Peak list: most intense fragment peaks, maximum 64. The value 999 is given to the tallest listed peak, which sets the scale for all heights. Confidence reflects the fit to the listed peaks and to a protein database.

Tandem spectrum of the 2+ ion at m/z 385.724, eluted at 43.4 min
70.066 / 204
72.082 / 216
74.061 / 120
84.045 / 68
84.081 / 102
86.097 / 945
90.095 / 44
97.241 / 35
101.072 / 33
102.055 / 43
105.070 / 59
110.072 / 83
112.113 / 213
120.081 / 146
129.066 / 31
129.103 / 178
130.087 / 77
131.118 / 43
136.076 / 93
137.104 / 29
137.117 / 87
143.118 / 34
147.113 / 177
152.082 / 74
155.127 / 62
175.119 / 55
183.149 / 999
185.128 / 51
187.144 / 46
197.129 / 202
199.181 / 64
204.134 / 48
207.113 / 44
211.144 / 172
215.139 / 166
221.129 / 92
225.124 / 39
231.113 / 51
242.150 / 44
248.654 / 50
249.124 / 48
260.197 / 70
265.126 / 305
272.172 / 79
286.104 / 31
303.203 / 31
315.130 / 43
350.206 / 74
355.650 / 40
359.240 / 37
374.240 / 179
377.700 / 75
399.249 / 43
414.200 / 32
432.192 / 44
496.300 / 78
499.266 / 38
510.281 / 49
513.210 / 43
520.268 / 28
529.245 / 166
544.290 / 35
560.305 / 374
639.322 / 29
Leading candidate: (+26)-AIADAGVK
Est. probability: 75%
Other possibilities: n/a
Peak labels:
147.11: y1+ +K
303.20: y3+ +GV
374.24: y4+ +A
560.31: y6+ +AD
211.14: b2+ +(+26)-AI
129.10: y1-H2O+
130.09: y1-NH3+
70.07: a1+
183.15: a2+
101.07: int. AG-CO
129.07: int. AG
185.13: int. IA
315.13: int. ADAG
72.08: Imm-V
84.08: Imm-K-NH3
86.10: Imm-L/I

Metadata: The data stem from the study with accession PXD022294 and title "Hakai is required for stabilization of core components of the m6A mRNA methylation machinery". In terms of species, the sample is from Drosophila melanogaster. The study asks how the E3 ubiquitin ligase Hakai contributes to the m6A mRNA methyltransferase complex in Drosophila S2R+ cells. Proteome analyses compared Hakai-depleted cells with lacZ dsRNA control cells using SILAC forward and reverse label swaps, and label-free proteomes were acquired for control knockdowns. Experimental condition: strain: S2R+; material: cells; silac mix: Hakai knockdown (heavy) vs lacZ control knockdown (light), forward. Proteins were digested with trypsin. Fragmentation was carried out by HCD, with Q Exactive Plus as the instrument.